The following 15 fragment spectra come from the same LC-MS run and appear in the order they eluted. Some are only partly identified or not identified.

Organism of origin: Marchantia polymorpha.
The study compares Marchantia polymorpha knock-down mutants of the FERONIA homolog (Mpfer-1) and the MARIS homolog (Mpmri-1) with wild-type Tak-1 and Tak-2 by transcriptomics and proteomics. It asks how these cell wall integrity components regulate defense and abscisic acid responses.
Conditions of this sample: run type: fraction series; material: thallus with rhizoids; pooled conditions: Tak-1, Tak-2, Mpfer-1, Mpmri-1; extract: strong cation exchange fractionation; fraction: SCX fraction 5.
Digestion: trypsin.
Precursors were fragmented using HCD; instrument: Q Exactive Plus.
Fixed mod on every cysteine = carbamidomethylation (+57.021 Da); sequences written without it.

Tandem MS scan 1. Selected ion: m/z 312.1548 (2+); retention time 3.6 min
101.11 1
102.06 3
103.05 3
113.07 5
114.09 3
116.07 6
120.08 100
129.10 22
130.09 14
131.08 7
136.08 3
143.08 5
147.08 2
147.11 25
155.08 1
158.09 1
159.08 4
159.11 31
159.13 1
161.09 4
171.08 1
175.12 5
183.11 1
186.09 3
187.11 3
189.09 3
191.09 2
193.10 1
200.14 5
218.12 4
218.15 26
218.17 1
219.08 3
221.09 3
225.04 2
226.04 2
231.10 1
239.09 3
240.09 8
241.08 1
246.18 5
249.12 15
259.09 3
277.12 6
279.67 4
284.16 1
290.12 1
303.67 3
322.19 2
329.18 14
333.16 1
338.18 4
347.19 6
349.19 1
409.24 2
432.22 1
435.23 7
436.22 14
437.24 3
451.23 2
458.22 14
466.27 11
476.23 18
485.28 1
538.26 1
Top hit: unidentified
Neutral mass: 622.295 Da

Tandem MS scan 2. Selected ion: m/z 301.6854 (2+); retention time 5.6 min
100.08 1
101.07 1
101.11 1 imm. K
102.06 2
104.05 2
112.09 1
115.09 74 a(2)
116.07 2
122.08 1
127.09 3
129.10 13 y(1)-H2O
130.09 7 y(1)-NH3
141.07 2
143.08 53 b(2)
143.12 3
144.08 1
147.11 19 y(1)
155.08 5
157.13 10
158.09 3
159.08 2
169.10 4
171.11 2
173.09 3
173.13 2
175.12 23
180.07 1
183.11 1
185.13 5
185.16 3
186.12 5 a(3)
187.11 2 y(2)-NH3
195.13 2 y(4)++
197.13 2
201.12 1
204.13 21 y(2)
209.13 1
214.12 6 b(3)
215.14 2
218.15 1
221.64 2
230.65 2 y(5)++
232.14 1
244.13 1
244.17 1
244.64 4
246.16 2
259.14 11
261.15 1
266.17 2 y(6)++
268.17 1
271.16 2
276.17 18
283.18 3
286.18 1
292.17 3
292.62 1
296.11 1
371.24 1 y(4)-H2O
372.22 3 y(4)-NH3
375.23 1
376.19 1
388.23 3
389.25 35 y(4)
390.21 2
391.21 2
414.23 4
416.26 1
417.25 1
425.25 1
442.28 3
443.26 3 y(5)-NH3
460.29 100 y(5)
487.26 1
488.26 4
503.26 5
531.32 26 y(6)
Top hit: AAAGKGK
Match probability: 80%
Neutral mass: 601.356 Da

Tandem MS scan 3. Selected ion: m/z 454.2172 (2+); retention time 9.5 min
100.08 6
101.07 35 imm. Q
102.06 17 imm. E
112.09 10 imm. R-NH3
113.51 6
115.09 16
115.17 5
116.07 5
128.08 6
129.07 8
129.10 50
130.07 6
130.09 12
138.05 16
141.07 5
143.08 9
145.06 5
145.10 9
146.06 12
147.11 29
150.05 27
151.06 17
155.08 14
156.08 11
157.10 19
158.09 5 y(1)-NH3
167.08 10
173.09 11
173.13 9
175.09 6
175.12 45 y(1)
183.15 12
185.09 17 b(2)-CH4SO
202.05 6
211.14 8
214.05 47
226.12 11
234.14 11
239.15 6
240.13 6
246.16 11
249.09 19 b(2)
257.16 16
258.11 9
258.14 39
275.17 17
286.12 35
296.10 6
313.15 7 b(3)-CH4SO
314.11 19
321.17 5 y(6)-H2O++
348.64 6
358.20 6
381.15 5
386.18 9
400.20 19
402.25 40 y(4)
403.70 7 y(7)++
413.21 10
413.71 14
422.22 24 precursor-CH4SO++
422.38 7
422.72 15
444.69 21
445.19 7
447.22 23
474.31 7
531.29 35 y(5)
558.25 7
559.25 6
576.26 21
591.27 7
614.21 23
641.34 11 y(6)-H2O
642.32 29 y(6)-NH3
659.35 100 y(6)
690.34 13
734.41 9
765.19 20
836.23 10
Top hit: TM[Oxidation]QEGGLR
Match probability: 85%
Calculated monoisotopic mass: 906.4229 Da
From protein: peptidylprolyl isomerase (AXG93_4448s1160, A0A176VEE1)
Species: Marchantia polymorpha
Neutral mass: 906.420 Da

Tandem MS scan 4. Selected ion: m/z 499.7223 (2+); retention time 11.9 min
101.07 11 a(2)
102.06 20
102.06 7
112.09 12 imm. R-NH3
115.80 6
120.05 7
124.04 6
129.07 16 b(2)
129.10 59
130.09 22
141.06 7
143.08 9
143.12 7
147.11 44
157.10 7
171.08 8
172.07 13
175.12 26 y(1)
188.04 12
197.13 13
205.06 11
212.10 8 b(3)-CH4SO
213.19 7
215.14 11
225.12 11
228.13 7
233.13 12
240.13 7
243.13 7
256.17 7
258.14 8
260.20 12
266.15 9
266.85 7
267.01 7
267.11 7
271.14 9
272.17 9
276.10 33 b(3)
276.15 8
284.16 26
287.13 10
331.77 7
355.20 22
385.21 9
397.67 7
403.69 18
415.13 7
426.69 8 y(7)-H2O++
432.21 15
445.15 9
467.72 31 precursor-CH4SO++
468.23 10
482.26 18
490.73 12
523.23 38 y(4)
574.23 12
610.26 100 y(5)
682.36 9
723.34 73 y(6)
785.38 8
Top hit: AGM[Oxidation]LSTCSR
Match probability: 70%
Neutral mass: 997.430 Da

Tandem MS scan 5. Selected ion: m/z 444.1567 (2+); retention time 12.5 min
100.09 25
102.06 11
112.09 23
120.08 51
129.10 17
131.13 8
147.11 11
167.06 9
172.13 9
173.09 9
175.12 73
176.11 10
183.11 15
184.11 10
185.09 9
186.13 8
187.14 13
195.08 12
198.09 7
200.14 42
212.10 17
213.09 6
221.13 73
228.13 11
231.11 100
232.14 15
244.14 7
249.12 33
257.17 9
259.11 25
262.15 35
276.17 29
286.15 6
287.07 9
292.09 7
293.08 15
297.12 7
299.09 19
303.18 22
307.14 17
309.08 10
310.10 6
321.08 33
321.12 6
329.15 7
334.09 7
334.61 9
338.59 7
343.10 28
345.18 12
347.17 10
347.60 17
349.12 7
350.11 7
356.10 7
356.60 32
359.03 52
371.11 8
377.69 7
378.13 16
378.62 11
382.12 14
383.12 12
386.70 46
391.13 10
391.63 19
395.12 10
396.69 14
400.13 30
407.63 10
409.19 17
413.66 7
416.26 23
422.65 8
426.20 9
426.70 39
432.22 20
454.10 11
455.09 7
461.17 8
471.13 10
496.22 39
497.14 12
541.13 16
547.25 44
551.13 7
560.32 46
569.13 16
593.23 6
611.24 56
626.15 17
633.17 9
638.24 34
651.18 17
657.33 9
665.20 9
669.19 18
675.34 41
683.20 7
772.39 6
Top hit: unidentified
Neutral mass: 886.299 Da

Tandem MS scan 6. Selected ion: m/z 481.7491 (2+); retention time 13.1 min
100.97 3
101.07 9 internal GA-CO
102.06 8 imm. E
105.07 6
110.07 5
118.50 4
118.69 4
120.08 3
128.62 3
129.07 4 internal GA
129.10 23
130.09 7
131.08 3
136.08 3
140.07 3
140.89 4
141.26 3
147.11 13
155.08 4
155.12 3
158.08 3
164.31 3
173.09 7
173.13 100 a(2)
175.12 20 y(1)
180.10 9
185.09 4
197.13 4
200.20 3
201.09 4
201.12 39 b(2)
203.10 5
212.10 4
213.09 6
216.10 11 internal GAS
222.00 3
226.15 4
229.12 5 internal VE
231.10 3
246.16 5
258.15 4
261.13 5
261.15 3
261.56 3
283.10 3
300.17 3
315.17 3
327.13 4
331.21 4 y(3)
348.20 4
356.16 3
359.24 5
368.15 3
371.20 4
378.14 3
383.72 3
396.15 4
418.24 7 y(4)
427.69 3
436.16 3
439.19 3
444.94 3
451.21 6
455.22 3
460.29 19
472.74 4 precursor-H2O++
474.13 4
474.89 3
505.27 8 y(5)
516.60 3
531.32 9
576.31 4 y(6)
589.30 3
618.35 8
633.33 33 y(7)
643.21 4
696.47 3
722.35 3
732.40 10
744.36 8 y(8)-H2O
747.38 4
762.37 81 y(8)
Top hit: TVEGASSGVR
Match probability: 98%
Calculated monoisotopic mass: 961.4829 Da
Neutral mass: 961.484 Da

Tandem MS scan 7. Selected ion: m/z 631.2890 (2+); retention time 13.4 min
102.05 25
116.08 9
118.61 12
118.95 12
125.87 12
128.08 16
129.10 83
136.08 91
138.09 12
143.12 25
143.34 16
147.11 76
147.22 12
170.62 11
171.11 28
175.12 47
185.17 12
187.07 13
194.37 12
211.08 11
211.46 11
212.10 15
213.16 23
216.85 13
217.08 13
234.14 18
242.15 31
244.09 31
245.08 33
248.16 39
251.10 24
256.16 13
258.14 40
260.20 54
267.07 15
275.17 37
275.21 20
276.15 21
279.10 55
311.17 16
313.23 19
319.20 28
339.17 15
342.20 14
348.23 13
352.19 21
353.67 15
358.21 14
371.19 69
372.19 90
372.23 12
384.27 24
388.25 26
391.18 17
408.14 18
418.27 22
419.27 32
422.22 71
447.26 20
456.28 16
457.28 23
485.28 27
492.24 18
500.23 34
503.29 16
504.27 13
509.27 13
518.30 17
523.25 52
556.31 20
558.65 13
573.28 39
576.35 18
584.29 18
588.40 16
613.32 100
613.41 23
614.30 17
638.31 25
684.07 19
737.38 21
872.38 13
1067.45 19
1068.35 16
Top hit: not identified
Neutral mass: 1260.563 Da

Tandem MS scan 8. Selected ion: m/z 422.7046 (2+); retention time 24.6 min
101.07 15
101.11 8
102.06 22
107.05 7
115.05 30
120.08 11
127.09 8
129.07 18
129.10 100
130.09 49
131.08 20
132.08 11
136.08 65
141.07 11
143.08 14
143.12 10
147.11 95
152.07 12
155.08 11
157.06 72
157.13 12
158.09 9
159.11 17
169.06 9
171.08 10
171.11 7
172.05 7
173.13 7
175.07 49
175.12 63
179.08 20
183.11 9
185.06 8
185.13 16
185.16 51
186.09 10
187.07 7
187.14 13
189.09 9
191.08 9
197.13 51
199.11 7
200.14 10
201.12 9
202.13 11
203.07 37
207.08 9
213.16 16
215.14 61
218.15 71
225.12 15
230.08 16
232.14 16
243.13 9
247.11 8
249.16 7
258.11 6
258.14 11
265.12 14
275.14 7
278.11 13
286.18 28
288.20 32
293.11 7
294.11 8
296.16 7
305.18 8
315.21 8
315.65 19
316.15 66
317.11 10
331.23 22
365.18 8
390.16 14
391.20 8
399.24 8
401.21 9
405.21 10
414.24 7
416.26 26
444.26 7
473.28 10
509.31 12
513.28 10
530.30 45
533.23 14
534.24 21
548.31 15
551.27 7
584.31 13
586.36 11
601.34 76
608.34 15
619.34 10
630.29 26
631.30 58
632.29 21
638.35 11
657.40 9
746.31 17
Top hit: no reliable match
Neutral mass: 843.395 Da

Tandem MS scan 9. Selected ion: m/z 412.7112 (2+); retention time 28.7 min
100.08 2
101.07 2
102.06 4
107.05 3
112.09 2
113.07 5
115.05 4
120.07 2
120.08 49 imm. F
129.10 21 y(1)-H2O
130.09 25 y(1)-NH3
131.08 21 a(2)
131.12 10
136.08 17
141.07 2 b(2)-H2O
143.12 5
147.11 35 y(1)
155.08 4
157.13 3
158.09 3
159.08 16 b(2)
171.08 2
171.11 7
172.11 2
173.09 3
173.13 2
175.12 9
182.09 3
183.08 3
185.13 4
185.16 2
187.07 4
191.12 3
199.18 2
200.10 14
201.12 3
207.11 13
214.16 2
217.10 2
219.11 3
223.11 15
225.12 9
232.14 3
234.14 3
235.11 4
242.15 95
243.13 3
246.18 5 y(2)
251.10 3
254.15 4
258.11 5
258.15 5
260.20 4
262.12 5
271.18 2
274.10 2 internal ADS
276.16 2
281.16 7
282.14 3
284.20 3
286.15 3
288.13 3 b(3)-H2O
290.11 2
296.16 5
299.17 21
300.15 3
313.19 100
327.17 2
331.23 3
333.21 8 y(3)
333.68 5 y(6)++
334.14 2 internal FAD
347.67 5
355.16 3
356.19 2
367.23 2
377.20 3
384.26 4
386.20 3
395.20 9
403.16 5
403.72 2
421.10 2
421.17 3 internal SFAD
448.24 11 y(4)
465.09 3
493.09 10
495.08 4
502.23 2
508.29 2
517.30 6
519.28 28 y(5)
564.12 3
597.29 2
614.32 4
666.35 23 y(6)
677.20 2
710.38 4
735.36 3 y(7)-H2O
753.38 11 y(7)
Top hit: ASFADSVK
Match probability: 98%
Calculated monoisotopic mass: 823.4076 Da
From protein: Peptidase S26 domain-containing protein (AXG93_2255s1140, A0A176W907)
Species: Marchantia polymorpha
Neutral mass: 823.408 Da

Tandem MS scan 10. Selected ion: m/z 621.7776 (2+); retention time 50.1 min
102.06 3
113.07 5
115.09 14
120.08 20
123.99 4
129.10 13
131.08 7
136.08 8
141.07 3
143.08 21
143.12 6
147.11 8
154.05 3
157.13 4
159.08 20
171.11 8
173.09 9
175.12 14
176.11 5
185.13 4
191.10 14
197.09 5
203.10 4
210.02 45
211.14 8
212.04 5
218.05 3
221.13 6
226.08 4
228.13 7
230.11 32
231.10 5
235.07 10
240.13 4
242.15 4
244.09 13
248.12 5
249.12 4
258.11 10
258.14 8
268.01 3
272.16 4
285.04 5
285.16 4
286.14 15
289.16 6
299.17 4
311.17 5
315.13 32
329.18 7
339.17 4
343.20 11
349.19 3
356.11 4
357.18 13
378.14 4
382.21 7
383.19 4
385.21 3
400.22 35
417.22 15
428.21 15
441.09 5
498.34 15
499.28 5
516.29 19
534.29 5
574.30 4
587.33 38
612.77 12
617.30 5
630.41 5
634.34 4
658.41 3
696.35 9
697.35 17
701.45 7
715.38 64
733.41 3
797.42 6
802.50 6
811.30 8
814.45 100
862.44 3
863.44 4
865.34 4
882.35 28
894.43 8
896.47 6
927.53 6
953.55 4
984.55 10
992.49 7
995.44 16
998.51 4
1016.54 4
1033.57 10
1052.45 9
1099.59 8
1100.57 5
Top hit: no confident match
Neutral mass: 1241.541 Da

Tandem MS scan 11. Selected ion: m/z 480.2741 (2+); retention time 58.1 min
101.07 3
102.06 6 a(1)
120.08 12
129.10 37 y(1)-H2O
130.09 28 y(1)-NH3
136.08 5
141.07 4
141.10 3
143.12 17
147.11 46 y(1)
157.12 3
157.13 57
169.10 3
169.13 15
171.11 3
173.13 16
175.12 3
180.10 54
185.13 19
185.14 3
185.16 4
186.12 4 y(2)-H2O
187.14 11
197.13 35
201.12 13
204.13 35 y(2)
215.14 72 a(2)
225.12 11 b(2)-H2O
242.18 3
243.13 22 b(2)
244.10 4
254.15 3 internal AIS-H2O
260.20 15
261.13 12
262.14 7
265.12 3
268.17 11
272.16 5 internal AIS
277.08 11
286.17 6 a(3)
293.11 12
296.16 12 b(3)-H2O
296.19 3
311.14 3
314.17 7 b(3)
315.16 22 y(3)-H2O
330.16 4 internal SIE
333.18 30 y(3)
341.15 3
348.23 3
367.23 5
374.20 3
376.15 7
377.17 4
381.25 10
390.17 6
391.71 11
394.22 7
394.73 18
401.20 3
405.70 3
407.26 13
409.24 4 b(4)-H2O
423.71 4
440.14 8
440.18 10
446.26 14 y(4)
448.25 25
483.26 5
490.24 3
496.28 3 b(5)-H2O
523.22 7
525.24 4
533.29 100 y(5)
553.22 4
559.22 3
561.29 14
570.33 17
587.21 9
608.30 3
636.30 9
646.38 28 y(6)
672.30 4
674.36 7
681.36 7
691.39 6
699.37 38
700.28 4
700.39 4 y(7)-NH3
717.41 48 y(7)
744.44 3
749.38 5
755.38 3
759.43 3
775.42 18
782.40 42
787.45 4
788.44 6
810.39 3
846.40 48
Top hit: ELAISIEGK
Match probability: 98%
Calculated monoisotopic mass: 958.5335 Da
Neutral mass: 958.534 Da
Apparently also in the isolation window: IM[Oxidation]EYFIK/2 at m/z 480.25, with y(2) 260.20, b(2) 261.13, b(3) 390.17, y(3) 407.26, y(4) 570.33, y(5) 699.37, y(6) 846.40

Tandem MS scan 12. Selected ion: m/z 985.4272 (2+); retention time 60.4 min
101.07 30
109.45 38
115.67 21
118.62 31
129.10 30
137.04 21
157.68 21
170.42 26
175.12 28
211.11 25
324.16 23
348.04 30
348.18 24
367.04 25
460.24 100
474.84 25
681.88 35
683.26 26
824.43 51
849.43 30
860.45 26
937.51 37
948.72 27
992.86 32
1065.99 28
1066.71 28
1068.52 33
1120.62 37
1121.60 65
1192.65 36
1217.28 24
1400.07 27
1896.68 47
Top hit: no confident match
Neutral mass: 1968.840 Da

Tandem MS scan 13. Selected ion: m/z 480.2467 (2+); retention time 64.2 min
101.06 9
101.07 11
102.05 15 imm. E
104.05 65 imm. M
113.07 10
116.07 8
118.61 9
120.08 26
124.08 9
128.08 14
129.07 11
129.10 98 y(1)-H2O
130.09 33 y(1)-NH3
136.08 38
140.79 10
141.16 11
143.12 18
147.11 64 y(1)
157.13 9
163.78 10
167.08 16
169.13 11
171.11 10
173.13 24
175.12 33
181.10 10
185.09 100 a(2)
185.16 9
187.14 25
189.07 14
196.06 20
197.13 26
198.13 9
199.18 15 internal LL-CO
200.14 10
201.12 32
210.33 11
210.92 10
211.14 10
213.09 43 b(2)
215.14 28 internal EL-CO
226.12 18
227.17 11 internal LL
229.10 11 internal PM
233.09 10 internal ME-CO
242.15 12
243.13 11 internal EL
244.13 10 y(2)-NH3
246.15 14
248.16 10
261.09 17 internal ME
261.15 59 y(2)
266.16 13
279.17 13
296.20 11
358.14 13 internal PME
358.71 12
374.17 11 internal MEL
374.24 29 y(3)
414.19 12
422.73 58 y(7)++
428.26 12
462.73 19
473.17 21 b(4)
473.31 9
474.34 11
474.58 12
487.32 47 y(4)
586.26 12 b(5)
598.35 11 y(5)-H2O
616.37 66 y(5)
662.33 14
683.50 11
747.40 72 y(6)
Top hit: DPMELLNK
Match probability: 99%
Calculated monoisotopic mass: 958.4794 Da
Neutral mass: 958.479 Da

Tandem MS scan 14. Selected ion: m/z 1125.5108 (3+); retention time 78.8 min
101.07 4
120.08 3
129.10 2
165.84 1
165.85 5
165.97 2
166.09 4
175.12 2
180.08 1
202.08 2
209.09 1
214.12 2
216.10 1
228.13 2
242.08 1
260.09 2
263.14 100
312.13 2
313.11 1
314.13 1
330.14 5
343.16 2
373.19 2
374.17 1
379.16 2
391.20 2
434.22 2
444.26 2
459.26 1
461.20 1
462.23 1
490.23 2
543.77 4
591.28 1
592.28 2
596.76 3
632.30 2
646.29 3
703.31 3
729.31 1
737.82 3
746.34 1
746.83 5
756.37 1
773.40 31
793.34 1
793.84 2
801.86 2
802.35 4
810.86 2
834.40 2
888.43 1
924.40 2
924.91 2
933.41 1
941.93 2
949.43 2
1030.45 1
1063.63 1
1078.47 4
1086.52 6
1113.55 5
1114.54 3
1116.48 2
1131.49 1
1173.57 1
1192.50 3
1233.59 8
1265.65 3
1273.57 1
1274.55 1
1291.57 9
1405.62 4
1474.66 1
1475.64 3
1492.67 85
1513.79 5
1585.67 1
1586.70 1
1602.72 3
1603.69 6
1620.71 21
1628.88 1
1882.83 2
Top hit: none found
Neutral mass: 3373.511 Da

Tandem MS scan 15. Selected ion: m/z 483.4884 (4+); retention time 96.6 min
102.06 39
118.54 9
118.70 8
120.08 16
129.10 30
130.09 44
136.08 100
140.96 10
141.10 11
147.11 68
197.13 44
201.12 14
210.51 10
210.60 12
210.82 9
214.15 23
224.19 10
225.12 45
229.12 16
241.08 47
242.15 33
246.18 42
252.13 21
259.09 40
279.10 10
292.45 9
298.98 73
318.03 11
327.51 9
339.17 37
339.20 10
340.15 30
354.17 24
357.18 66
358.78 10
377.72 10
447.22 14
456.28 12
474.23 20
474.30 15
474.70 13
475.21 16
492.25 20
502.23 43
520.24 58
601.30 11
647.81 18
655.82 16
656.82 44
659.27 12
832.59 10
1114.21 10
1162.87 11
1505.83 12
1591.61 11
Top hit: no peptide assigned
Neutral mass: 1929.924 Da